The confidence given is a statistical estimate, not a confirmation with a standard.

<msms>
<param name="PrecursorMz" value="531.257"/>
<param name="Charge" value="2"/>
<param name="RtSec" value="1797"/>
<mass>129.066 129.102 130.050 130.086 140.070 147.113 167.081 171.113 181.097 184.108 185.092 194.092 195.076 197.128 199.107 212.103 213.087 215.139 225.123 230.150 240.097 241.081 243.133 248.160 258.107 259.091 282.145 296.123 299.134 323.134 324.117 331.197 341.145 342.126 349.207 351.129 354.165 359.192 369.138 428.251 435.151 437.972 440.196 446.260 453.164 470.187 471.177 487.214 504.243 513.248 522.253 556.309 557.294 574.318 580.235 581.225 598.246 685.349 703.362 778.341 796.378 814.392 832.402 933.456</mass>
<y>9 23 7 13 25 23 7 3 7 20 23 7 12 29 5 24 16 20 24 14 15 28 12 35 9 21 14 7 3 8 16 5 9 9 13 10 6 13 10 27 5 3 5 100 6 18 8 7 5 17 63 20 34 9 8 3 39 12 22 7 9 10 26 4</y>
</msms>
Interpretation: QTEEQPTTK
How sure: 0.99
Modified residues: none
Formula: C43H72N12O19
Calculated monoisotopic mass: 1060.5037 Da
Bonds covered: 8 of 8
Precursor neutral mass: 1060.499 Da
Order not shown by the fragments: none
Marked peaks: y(1)-H2O at 129.102; y(1)-NH3 at 130.086; y(1) at 147.113; internal-PT-CO at 171.113; internal-PT-H2O at 181.097; internal-PT at 199.107; b(2)-H2O at 212.103; b(2)-NH3 at 213.087; y(2)-H2O at 230.150; internal-EQ-H2O at 240.097; internal-EE-H2O at 241.081; y(2) at 248.160; internal-EQ at 258.107; internal-EE at 259.091; y(3)-H2O at 331.197; b(3)-H2O at 341.145; b(3)-NH3 at 342.126; y(3) at 349.207; y(4)-H2O at 428.251; y(4) at 446.260; b(4)-H2O at 470.187; b(4)-NH3 at 471.177; precursor-H2O++ at 522.253; y(5)-H2O at 556.309; y(5)-NH3 at 557.294; y(5) at 574.318; b(5)-H2O at 598.246; y(6)-H2O at 685.349; y(6) at 703.362; y(7)-H2O at 814.392; y(7) at 832.402; y(8) at 933.456

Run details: Sample source (organism): Homo sapiens. For these spectra the fragmentation method was HCD.